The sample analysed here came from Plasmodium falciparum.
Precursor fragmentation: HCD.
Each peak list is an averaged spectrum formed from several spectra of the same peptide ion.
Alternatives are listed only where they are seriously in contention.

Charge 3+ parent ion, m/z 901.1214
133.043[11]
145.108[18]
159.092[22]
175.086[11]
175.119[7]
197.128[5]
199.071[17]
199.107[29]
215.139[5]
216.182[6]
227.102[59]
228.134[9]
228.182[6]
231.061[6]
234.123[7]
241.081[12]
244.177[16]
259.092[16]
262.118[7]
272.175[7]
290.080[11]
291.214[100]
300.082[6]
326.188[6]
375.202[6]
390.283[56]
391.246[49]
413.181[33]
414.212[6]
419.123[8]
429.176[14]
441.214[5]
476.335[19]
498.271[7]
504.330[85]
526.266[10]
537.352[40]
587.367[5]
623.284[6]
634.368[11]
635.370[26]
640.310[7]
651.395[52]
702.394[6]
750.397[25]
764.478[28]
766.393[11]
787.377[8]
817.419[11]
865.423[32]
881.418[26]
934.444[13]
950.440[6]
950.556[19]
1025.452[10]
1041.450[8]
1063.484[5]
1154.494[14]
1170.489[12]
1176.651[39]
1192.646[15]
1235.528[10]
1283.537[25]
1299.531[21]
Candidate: (itraq4)-VFIM(ox)DDC(cam)EEIIPEWLNFVK(itraq4)
P(correct): 85%
Not ruled out: (itraq4)-VFIMDDC(cam)EEIIPEW(ox)LNFVK(itraq4), probability 10%
Share of listed intensity explained: 77%
Residues the ladder does not order: M4-D5, P12-E13
Fragment assignments for the leading candidate:
| m/z | ion |
|---|---|
| 291.214 | y1 |
| 504.330 | b3 |
| 227.102 | int(PE) |
| 390.283 | y2 |
| 651.395 | y4 |
| 391.246 | b2 |
| 537.352 | y3 |
| 1176.651 | y8 |
| 413.181 | int(PEW) |
| 199.107 | int(PE-CO) |
| 764.478 | y5 |
| 881.418 | b6 |
| 159.092 | immonium W |
| 1299.531 | b9 |
| 476.335 | a3 |
| 950.556 | y6 |
| 145.108 | tag ion |
| 244.177 | b1 |
| 259.092 | int(EE) |
| 241.081 | int(EE-H2O) |
| 1170.489 | b8 |
| 133.043 | immonium C(cam) |
| 290.080 | int(C(cam)E) |
| 817.419 | b6-CH4SO |
| 766.393 | b5 |
| 634.368 | y4-NH3 |
| 526.266 | int(IPEW) |
| 1235.528 | b9-CH4SO |
| 228.134 | int(LN) |
| 787.377 | int(PEWLNF) |
| 419.123 | int(C(cam)EE) |
| 1041.450 | b7 |
| 262.118 | int(NF) |
| 640.310 | int(PEWLN) |
| 234.123 | int(NF-CO) |
| 702.394 | b5-CH4SO |
| 216.182 | a1 |
| 375.202 | int(LNF) |
| 414.212 | int(WLN) |
| 231.061 | int(DD) |
| 587.367 | b4-CH4SO |